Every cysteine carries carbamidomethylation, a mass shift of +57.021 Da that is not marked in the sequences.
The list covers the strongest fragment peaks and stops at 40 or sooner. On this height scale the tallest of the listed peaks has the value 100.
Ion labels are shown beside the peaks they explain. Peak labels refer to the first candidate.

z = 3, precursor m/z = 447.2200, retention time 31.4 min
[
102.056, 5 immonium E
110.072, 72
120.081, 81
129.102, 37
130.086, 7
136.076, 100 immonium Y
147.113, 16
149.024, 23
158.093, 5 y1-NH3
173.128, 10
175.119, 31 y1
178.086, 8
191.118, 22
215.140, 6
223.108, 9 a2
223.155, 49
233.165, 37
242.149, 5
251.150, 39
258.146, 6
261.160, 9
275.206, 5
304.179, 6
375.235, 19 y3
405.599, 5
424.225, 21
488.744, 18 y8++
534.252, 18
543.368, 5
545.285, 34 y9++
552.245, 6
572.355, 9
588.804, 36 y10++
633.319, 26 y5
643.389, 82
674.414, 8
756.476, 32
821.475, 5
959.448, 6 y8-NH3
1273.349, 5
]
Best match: YSLQNTEESLR [99%]
Formula: C56H90N16O22 | Mass error: -2.5 ppm | Intensity explained: 31% | Backbone bonds with an ion: 6 of 10 | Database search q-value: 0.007 | From protein: Centromere protein M (CENPM, Q9NSP4) | Neutral mass: 1338.638 Da | Residues the ladder does not order: Q4-T6, S9-L10

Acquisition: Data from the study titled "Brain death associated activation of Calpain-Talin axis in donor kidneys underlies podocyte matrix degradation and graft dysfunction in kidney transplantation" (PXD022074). Origin (species): Homo sapiens. Sample details: run type: fraction series; material: kidney cortex biopsy, pooled; fraction: gel slice 04. Cleavage enzyme: trypsin. Spectrometer: Q Exactive HF.